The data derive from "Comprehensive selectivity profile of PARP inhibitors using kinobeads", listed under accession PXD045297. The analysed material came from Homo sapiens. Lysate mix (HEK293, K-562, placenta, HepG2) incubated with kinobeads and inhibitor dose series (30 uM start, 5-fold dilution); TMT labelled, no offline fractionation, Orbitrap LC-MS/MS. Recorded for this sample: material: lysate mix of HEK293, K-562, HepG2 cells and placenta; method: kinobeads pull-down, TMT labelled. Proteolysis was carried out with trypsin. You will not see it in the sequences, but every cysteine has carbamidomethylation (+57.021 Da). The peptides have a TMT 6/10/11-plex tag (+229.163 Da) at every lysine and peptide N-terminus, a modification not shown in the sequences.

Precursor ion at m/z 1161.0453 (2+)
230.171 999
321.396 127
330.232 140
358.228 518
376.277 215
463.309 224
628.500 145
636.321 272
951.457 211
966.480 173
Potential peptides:
#1 QYDSVECPFCDEVSK, highly likely
Modified residues: only the fixed ones; Elemental formula: C94[13C]8H155N21[15N]2O34S2; Matched intensity: 91%; Cleavages seen: 6 of 14; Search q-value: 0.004; Source protein: Cyclin-dependent kinase 9 (CDK9, P50750); Species: Homo sapiens; Measured neutral mass: 2320.076 Da; Order taken from the database: Y2-D3, S4-E6, C7-F9, C10-V13
Peak identities:
230.17 intact tag
330.23 a1
358.23 b1
376.28 y1
463.31 y2
636.32 b3
951.46 b6
966.48 y6